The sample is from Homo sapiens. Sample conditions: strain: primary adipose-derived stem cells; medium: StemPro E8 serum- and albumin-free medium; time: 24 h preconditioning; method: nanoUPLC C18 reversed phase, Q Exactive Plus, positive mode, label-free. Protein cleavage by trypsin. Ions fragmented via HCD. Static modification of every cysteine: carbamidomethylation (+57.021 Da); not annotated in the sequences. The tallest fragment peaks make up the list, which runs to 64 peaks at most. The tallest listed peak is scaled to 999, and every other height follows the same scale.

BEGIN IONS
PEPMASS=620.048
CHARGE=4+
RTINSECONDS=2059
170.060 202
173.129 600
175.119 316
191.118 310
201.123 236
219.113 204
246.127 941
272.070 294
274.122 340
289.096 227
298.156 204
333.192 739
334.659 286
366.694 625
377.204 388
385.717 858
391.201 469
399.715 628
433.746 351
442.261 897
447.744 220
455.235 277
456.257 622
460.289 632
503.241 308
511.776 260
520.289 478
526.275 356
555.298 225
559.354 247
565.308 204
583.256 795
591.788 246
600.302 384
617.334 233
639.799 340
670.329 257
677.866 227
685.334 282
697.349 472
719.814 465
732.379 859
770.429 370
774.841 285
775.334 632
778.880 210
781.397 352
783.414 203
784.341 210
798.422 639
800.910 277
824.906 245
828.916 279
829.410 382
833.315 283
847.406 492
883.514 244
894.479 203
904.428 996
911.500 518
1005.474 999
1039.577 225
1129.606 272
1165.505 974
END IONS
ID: KDNRGNLLQCICTGN(deam)GRGEWK
Chance of being right: 0.99
Chemical formula: C101H165N35O34S2
Calculated monoisotopic mass: 2476.1700 Da
Intensity explained: 61%
Protein: Fibronectin (FN1, P02751)
Location: 249-269
Species: Homo sapiens
Order not fixed by the main ion series: K1-N6, G16-E19, W20-K21
Peaks accounted for:
1005.474 → y9
904.428 → y8
1165.505 → y10
246.127 → int(CI-CO)
732.379 → y6
583.256 → y10²⁺
333.192 → y2
798.422 → b7
775.334 → y13-NH3²⁺
399.715 → b7²⁺
366.694 → y6²⁺
456.257 → b8²⁺
911.500 → b8
847.406 → y7
520.289 → b9²⁺
391.201 → b7-NH3²⁺
719.814 → y12²⁺
600.302 → b10²⁺
770.429 → a7
781.397 → b7-NH3
274.122 → int(CI)
639.799 → y11²⁺
503.241 → y9²⁺
334.659 → b6-NH3²⁺
774.841 → y13-H2O²⁺
685.334 → b6
511.776 → b9-NH3²⁺
591.788 → b10-NH3²⁺
883.514 → a8
289.096 → int(QC)
447.744 → b8-NH3²⁺
894.479 → b8-NH3